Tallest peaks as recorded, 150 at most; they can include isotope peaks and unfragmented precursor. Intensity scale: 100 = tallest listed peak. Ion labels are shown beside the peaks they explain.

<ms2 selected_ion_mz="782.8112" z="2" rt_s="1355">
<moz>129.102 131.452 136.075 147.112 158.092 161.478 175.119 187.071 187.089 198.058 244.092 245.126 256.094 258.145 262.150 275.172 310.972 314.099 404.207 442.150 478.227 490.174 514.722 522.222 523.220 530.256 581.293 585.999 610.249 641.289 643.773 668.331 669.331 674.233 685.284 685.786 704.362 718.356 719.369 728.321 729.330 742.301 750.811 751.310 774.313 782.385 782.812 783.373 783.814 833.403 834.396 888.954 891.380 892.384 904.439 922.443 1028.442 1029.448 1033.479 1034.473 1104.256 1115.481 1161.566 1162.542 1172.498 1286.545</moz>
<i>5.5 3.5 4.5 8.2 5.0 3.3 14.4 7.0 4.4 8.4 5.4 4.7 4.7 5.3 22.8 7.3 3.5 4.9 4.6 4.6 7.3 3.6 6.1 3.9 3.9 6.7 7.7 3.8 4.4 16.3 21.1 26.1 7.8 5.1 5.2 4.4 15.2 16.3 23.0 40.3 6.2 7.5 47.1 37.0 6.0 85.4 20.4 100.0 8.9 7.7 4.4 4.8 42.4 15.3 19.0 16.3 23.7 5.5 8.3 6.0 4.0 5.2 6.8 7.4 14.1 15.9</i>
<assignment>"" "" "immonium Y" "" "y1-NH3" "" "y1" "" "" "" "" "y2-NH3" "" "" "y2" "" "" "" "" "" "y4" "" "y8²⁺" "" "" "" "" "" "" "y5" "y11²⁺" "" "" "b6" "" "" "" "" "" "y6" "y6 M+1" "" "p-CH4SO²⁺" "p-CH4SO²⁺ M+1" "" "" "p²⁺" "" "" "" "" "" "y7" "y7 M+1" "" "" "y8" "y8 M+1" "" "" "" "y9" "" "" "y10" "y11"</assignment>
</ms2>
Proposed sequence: MM(+15.99)NGSHYSYSESR (possible) / M(+15.99)MNGSHYSYSESR (possible)
From protein: Parkinson disease protein 7 homolog (Park7, Q99LX0)
Residues: 133-145
Neutral mass: 1563.608 Da

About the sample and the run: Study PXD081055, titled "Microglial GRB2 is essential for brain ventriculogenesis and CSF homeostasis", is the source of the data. Source organism: Mus musculus. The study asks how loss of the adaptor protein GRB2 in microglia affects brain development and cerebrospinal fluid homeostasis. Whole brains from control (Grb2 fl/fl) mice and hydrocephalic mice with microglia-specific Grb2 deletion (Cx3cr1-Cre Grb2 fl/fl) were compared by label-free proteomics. Experimental condition: material: whole brain; genotype: microglia-specific Grb2 knockout (Cx3cr1-Cre Grb2 fl/fl); health: hydrocephalus. Proteins were cut into peptides with trypsin. Run on Q Exactive Plus, fragmented with HCD.